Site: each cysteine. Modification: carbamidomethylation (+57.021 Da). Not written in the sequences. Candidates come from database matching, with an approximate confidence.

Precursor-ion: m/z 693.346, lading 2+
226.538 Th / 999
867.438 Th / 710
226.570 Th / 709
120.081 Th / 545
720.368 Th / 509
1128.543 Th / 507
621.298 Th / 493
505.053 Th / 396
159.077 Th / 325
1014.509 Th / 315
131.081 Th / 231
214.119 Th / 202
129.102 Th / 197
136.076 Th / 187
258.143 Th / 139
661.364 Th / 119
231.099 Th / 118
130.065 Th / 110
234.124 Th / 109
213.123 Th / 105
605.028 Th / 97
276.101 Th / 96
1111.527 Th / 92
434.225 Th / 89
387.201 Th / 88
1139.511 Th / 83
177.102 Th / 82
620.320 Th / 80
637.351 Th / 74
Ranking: {"SAVNFFVSFRPD": "confident"}
Modifications: none | Theoretical neutral mass: 1384.6776 Da | Explained intensity: 56% | Bonds covered: 8 of 11 | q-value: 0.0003 | Protein match: Membrane protein insertase YidC (yidC, A0ABX5QRQ3) | Protein's organism: Fervidobacterium changbaicum | Peptide ends: one end was not made by the enzyme
Labelled peaks: immonium F at 120.08, a2 at 131.08, b2 at 159.08, internal VN at 214.12, y2 at 231.10, b3 at 258.14, y3 at 387.20, y7 2+ at 434.23, y5 at 621.30, y6 at 720.37, y7 at 867.44, y8 at 1014.51, y9-NH3 at 1111.53, y9 at 1128.54

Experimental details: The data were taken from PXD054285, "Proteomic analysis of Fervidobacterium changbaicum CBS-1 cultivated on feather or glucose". The origin of the sample is Fervidobacterium changbaicum. Bead-beating protein extraction, short SDS-PAGE migration, single band excision, cysteine alkylation, trypsin digestion; Exploris 480 data-dependent acquisition, label-free spectral counting. Conditions of this sample: strain: CBS-1; genome: CP026721. Enzyme: trypsin. The experiment used Orbitrap Exploris 480 as its mass spectrometer.